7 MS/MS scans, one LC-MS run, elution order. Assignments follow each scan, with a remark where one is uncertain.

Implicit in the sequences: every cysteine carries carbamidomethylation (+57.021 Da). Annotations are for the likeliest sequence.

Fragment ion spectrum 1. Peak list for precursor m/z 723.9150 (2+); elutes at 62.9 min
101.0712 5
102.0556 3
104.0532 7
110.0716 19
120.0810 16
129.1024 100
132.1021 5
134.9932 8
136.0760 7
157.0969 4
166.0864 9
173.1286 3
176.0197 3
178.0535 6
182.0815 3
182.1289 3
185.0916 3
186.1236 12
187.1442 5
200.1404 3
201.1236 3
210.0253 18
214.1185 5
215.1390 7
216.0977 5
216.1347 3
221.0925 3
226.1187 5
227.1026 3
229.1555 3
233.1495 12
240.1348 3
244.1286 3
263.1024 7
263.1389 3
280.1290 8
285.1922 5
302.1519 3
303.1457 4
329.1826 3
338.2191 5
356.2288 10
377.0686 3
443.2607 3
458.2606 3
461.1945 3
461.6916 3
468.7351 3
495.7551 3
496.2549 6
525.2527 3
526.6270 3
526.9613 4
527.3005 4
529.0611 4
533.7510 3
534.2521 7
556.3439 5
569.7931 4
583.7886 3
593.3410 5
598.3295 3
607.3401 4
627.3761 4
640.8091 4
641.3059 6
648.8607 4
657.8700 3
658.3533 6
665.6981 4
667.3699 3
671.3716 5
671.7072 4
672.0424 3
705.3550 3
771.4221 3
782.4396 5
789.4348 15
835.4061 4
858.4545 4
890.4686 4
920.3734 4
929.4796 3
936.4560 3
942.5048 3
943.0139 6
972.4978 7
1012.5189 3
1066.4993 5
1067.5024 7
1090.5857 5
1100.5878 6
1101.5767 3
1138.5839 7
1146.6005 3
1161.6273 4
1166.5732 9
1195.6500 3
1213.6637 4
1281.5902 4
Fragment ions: y1 at 132.1021, y2 at 233.1495, y8 at 890.4686, y10 at 1090.5857, y11 at 1161.6273, b2 at 157.0969, b3 at 285.1922, b4 at 356.2288, b5 at 443.2607, b6 at 556.3439, b7 at 627.3761, b10 at 972.4978, b11 at 1100.5878, b12 at 1213.6637, b12^2 at 607.3401, b13^2 at 657.8700, y2-H2O at 215.1390, b4-H2O at 338.2191, b12-H2O at 1195.6500, b12-H2O^2 at 598.3295, b13-H2O^2 at 648.8607, a2 at 129.1024, internal-TDKI at 458.2606, imm(E) at 102.0556
Ranked matches: {"VGKASLAETDKITL isolated at M+1": 0.99}
Mods: none | Explained intensity: 36%

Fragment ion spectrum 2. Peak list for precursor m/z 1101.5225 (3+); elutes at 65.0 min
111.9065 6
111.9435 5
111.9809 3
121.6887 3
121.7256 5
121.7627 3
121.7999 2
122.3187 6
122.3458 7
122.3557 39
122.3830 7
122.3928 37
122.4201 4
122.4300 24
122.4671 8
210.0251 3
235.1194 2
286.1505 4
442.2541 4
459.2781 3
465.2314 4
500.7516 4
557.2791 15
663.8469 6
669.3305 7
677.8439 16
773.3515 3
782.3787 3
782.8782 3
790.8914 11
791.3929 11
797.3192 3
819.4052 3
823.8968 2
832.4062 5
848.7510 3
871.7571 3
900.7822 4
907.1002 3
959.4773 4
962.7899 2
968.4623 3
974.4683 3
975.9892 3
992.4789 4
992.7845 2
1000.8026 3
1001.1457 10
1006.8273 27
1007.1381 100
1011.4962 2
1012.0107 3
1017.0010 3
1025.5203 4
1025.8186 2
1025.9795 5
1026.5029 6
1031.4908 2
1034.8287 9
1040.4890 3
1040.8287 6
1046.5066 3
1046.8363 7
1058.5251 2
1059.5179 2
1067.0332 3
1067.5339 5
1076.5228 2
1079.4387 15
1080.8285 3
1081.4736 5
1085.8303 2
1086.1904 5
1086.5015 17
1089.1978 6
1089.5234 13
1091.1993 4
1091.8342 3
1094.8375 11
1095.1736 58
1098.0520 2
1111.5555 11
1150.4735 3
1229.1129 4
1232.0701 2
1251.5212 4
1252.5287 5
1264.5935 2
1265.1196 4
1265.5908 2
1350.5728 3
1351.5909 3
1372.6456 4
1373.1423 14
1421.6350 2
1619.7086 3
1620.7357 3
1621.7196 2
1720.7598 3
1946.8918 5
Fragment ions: y9 at 1079.4387, y10 at 1150.4735, y11 at 1251.5212, y12 at 1350.5728, y13 at 1421.6350, y15 at 1619.7086, y16 at 1720.7598, y18 at 1946.8918, y24^2 at 1264.5935, y26^2 at 1372.6456, b2 at 286.1505, b3 at 442.2541, b4 at 557.2791, b6 at 773.3515, b7^2 at 465.2314, b8^2 at 500.7516, b12^2 at 677.8439, b14^2 at 790.8914, b18^2 at 975.9892, b19^2 at 1025.5203, b21^2 at 1111.5555, b12-NH3^2 at 669.3305, b14-NH3^2 at 782.3787, b15-H2O^2 at 832.4062, b19-NH3^2 at 1017.0010, b20-H2O^2 at 1067.0332, b20-NH3^2 at 1067.5339, precursor-H2O^3 at 1094.8375, precursor-NH3^3 at 1095.1736, b14-NH3^2 isotope at 782.8782, b14^2 isotope at 791.3929, y11 isotope at 1252.5287, y26^2 isotope at 1373.1423
Ranked matches: {"RERDSERAPASVPETPTAVTAPHSSSWDTY isolated at M+2": 0.90}
Mods: none | Explained intensity: 34%

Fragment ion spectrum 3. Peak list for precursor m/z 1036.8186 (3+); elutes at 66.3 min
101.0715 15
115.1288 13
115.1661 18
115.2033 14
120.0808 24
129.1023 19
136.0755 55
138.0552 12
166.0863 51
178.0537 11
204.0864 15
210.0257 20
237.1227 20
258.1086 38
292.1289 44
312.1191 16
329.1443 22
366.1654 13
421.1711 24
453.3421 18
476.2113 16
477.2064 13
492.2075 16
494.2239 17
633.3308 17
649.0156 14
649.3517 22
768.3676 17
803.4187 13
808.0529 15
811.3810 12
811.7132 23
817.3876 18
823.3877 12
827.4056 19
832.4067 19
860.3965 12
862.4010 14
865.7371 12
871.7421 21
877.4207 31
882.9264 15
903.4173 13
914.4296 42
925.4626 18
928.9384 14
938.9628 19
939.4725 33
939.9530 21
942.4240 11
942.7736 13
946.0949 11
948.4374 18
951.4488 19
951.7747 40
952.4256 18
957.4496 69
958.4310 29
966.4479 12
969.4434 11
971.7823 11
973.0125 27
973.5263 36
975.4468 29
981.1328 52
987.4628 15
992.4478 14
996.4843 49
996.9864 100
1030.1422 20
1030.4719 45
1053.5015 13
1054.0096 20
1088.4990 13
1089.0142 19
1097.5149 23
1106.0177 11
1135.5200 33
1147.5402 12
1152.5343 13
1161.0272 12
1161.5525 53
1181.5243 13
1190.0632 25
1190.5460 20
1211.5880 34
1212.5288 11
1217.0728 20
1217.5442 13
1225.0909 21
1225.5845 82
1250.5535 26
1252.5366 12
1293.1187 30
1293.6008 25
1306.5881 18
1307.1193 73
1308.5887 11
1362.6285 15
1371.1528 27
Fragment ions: y1 at 166.0863, y2 at 237.1227, y3 at 366.1654, y4 at 494.2239, y16^2 at 928.9384, b5 at 633.3308, b10 at 1135.5200, b11 at 1250.5535, b16^2 at 938.9628, b17^2 at 996.4843, b18^2 at 1054.0096, b19^2 at 1097.5149, b20^2 at 1161.5525, b21^2 at 1190.0632, b22^2 at 1225.5845, b23^2 at 1307.1193, b24^2 at 1371.1528, y4-H2O at 476.2113, y4-NH3 at 477.2064, b14-NH3^2 at 823.3877, b17-H2O^2 at 987.4628, b19-H2O^2 at 1088.4990, b19-NH3^2 at 1089.0142, b20-H2O^2 at 1152.5343, b21-NH3^2 at 1181.5243, b22-NH3^2 at 1217.0728, b24-NH3^2 at 1362.6285, precursor-H2O^3 at 1030.1422, precursor-NH3^3 at 1030.4719, internal-GAY at 292.1289, internal-QEA at 329.1443, internal-YQE at 421.1711, internal-AYQE at 492.2075, imm(Q) at 101.0715, imm(F) at 120.0808, imm(Y) at 136.0755, b16^2 isotope at 939.4725, b17^2 isotope at 996.9864
Ranked matches: {"RYLAEVACGDDRKQTIDN(deam)SQGAYQEAF isolated at M+2": 0.35, "RYLAEVACGDDRKQ(deam)TIDNSQGAYQEAF isolated at M+2": 0.35, "RYLAEVACGDDRKQTIDNSQGAYQEAF isolated at M+3": 0.10, "RYLAEVACGDDRKQTIDNSQ(deam)GAYQEAF isolated at M+2": 0.05}
Deamidation and a 13C precursor both add about 1 Da.

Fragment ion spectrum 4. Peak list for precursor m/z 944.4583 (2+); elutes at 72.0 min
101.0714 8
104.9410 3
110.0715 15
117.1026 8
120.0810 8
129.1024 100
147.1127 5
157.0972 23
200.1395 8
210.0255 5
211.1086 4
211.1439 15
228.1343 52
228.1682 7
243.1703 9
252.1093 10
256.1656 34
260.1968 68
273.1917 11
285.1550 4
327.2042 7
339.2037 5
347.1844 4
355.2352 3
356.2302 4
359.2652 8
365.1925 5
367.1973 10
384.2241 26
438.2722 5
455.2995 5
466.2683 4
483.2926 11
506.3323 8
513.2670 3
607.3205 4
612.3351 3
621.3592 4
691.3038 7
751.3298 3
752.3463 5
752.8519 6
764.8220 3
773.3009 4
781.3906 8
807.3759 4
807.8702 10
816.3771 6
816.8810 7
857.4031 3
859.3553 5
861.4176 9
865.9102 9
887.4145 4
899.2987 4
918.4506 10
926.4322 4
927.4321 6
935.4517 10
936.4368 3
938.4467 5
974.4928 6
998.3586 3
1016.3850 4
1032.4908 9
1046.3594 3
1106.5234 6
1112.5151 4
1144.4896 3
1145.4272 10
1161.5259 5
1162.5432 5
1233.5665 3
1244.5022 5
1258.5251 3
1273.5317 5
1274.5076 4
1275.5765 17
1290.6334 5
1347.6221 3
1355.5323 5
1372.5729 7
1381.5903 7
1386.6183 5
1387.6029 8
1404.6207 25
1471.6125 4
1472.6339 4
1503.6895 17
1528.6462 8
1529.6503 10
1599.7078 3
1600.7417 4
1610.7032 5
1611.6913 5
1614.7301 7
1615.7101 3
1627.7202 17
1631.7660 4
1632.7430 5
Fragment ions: y2 at 260.1968, y3 at 359.2652, y4 at 506.3323, y5 at 621.3592, y6 at 781.3906, y7 at 918.4506, y8 at 1032.4908, y9 at 1161.5259, y10 at 1275.5765, y11 at 1404.6207, y12 at 1503.6895, y12^2 at 752.3463, y13^2 at 816.3771, y14^2 at 865.9102, b2 at 157.0972, b3 at 256.1656, b4 at 384.2241, b5 at 483.2926, b6 at 612.3351, b10 at 1106.5234, b12 at 1381.5903, b13 at 1528.6462, b13^2 at 764.8220, b14 at 1627.7202, y2-NH3 at 243.1703, y11-H2O at 1386.6183, y11-NH3 at 1387.6029, y13-NH3 at 1614.7301, y13-H2O^2 at 807.3759, y13-NH3^2 at 807.8702, y14-NH3^2 at 857.4031, b4-NH3 at 367.1973, b5-NH3 at 466.2683, b14-NH3 at 1610.7032, a2 at 129.1024, a3 at 228.1682, a4 at 356.2302, a5 at 455.2995, precursor-NH3^2 at 935.4517, internal-VQ-CO at 200.1395, internal-VQ at 228.1343, internal-NH at 252.1093, internal-VVQ at 327.2042, imm(Q) at 101.0714, imm(H) at 110.0715, imm(F) at 120.0810, y12^2 isotope at 752.8519, y13^2 isotope at 816.8810, b13 isotope at 1529.6503
Ranked matches: {"GVVQVENENHCDFVKL isolated at M+1": 0.99}
Mods: only the fixed ones | Explained intensity: 73%

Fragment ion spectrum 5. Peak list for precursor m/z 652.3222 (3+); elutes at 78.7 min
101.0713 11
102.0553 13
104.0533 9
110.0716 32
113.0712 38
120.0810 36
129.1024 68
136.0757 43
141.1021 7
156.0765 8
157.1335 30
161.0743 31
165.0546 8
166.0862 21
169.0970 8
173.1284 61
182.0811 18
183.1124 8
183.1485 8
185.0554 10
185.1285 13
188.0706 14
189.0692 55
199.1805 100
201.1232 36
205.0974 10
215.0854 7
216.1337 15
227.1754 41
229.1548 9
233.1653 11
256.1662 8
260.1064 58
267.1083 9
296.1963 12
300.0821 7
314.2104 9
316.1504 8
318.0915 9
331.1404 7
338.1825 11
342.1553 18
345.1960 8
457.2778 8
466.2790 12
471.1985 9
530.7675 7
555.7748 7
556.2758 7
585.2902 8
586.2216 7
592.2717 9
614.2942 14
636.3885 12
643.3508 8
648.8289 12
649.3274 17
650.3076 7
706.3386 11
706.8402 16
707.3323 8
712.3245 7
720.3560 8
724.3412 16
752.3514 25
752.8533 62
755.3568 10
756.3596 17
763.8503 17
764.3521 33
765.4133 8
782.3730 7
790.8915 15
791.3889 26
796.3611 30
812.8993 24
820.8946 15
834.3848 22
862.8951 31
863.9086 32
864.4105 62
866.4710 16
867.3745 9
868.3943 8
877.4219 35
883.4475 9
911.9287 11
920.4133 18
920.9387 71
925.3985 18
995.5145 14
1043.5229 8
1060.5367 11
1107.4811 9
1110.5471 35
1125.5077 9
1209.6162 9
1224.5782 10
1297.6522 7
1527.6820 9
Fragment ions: y1 at 205.0974, y2 at 342.1553, y3 at 471.1985, y4 at 586.2216, y6 at 796.3611, y14^2 at 790.8915, b2 at 189.0692, b3 at 260.1064, y9-NH3 at 1107.4811, y14-NH3^2 at 782.3730, a2 at 161.0743, imm(Q) at 101.0713, imm(E) at 102.0553, imm(M) at 104.0533, imm(H) at 110.0716, y14^2 isotope at 791.3889
Ranked matches: {"GMAIAASKVQEAPIDEHW isolated at M+2": 0.85, "GMAIAASKVQ(deam)EAPIDEHW isolated at M+1": 0.10}
Deamidation and a 13C precursor both add about 1 Da.
Mods: none | Explained intensity: 18%

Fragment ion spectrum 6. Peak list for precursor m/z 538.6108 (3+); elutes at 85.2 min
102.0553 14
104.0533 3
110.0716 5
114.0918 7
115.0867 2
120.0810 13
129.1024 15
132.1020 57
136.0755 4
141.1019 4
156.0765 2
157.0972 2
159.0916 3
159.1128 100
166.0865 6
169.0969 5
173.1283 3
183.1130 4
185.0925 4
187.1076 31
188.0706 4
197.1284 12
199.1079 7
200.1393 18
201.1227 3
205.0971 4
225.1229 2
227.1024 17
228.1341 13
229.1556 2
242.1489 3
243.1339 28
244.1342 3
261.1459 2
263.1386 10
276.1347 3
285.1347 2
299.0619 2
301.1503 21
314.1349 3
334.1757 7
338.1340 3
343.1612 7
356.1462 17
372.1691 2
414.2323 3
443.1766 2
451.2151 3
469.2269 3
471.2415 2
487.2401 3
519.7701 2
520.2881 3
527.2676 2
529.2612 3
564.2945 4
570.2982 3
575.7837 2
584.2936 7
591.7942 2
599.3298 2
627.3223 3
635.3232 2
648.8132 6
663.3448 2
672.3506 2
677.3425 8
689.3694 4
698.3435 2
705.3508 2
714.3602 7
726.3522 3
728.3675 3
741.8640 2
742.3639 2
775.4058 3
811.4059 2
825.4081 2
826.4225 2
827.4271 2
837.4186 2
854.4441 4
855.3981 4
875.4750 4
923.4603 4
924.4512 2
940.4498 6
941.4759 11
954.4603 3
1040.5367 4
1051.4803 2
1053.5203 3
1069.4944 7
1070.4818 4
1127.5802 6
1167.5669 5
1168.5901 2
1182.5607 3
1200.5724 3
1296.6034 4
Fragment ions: y1 at 132.1020, y2 at 229.1556, b2 at 243.1339, b6 at 726.3522, b8 at 954.4603, b9 at 1053.5203, b9^2 at 527.2676, b10 at 1182.5607, b10^2 at 591.7942, b11 at 1296.6034, b11^2 at 648.8132, b2-H2O at 225.1229, b8-NH3^2 at 469.2269, imm(E) at 102.0553, imm(M) at 104.0533, imm(H) at 110.0716
Ranked matches: {"LEAKHM(ox)LDVENSPL isolated at M+2": 0.90, "SVNLDVKHFSPEEL": 0.05}
More than one peptide fits the precursor and some of the fragments.
Mods: oxidation on M6 | Explained intensity: 21%

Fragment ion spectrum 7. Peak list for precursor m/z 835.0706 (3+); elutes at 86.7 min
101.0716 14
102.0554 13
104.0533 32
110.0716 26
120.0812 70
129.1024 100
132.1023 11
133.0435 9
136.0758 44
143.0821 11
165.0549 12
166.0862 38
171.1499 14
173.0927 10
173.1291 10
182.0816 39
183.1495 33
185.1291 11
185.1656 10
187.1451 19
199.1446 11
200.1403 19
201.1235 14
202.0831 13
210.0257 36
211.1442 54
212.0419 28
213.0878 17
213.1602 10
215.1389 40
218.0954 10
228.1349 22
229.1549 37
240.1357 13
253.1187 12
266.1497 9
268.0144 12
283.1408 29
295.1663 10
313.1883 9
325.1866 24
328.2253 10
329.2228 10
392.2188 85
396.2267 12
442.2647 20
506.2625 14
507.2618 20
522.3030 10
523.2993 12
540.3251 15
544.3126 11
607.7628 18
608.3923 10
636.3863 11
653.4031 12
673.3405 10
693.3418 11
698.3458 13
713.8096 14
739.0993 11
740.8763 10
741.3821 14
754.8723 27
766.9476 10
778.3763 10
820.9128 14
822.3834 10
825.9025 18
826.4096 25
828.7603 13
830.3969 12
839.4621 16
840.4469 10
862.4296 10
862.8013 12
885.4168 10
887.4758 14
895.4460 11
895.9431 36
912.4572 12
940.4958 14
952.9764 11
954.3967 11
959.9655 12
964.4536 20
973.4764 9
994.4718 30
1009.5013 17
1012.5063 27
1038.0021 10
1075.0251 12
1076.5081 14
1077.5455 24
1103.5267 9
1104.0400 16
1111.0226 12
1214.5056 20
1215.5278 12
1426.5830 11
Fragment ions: y1 at 166.0862, y9 at 994.4718, b2 at 200.1403, b13^2 at 673.3405, b14^2 at 754.8723, b17^2 at 895.9431, b21^2 at 1103.5267, y7-H2O at 822.3834, b20-NH3^2 at 1038.0021, imm(Q) at 101.0716, imm(M) at 104.0533, imm(F) at 120.0812, imm(C(cam)) at 133.0435, imm(Y) at 136.0758
Ranked matches: {"KAPILSDSSCKSAYPGQITSNMF isolated at M+1": 0.85}
Mods: only the fixed ones | Explained intensity: 19%

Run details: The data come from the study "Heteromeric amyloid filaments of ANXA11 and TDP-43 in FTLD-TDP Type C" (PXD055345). Organism of origin: Homo sapiens. Sample details: material: prefrontal cortex, sarkosyl-insoluble filament extract; clinical group: FTLD-TDP type C; extract: sarkosyl-insoluble, chymotrypsin digest; fraction: 3. Proteins were proteolysed with chymotrypsin. Instrument = Q Exactive Plus; fragmentation = HCD.